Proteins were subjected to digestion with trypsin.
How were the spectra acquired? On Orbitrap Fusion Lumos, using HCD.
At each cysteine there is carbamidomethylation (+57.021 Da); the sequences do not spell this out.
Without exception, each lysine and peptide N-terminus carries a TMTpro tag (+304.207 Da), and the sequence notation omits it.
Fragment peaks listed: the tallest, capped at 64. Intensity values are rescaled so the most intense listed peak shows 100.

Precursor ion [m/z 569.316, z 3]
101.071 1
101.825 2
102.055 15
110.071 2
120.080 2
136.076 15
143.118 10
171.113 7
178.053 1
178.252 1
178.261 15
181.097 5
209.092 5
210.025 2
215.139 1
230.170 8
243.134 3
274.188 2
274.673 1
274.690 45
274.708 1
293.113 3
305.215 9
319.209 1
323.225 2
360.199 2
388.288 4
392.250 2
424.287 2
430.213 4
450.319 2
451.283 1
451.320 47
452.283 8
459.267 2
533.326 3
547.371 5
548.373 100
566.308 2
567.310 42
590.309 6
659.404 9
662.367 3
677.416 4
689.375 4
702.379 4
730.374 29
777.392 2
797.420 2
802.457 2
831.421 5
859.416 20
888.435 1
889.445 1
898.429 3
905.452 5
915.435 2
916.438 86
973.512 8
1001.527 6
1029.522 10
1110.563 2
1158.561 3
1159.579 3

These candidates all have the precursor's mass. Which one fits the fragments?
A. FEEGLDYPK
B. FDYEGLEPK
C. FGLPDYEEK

Option B.

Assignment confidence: high
Identified fragments:
- y1+, 451.320
- y2+, 548.373
- y2++, 274.690
- y3+, 677.416
- b1+, 452.283
- b2+, 567.310
- b3+, 730.374
- b4+, 859.416
- b5+, 916.438
- b6+, 1029.522
- b7+, 1158.561
- y3-H2O+, 659.404
- b5-H2O+, 898.429
- a1+, 424.287
- a3+, 702.379
- a4+, 831.421
- a6+, 1001.527
- internal GL-CO, 143.118
- internal GL, 171.113
- internal LE-CO, 215.139
- internal LE, 243.134
- internal YE, 293.113
- imm E, 102.055
- imm F, 120.080
- imm Y, 136.076
- tag ion, 305.215